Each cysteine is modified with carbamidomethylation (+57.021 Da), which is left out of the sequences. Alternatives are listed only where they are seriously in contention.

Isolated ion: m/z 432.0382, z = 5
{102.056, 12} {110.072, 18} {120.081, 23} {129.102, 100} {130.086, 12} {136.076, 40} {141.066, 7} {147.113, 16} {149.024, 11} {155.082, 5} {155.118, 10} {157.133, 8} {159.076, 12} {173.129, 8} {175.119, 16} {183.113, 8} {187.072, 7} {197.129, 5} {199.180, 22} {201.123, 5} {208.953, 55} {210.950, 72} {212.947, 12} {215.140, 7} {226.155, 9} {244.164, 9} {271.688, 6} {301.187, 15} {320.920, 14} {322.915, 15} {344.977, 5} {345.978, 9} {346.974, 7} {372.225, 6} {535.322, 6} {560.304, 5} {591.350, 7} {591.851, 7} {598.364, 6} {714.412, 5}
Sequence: IKGDM[Oxidation]DISVPKLEGDLKGPK
Confidence: probable
PTMs: oxidation on M5
Formula: C94H162N24O31S
Calculated monoisotopic mass: 2155.1559 Da
Mass error: -0.6 ppm
Intensity explained: 32%
Peaks accounted for: 129.102 -> y1-H2O | 147.113 -> y1 | 301.187 -> y3 | 130.086 -> y1-NH3 | 102.056 -> imm E | 244.164 -> y2 | 226.155 -> y2-H2O | 591.851 -> y11^2+ iso1 | 591.350 -> y11^2+ | 271.688 -> y5^2+ | 714.412 -> y7

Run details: organism=Homo sapiens. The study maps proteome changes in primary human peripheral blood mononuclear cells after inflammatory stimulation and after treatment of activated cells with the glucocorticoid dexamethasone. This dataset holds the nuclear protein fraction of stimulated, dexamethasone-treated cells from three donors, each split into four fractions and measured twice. Conditions of this sample: material: peripheral blood mononuclear cells; treatment: inflammatory stimulation plus dexamethasone; extract: nuclear proteins; method: Q Exactive LC-MS/MS. Digestion was done with trypsin. Fragmentation used: HCD.